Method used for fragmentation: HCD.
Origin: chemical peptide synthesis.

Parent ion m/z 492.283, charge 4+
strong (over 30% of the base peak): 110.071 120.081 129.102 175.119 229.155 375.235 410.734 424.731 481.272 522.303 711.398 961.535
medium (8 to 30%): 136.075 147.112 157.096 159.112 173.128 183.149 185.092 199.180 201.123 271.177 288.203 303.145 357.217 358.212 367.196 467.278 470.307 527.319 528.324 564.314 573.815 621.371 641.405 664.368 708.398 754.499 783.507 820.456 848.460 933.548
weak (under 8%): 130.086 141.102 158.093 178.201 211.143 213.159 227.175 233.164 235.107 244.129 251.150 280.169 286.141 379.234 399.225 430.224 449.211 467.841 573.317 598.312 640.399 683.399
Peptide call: LRC(+57.02)PALHLPSLSVFSLR (99%)
PTMs: carbamidomethylation on C3
Formula: C89H148N26O22S
Calculated monoisotopic mass: 1965.0982 Da
Explained intensity: 63%
Bond coverage: 12 of 16
Ions assigned: 175.119 (y1); 288.203 (y2); 375.235 (y3); 522.303 (y4); 621.371 (y5); 708.398 (y6); 430.224 (b3); 598.312 (b5); 711.398 (b6); 848.460 (b7); 424.731 (b7++); 961.535 (b8); 481.272 (b8++); 573.317 (b10++); 158.093 (y1-NH3); 271.177 (y2-NH3); 358.212 (y3-NH3); 564.314 (b10-H2O++); 664.368 (b12-H2O++); 683.399 (a6); 820.456 (a7); 933.548 (a8); 157.096 (PS-CO internal); 173.128 (SL-CO internal); 183.149 (LP-CO internal); 185.092 (PS internal); 201.123 (SL internal); 211.143 (LP internal); 235.107 (FS internal); 251.150 (LH internal); 110.071 (Imm-H); 120.081 (Imm-F); 573.815 (b10++ isotope)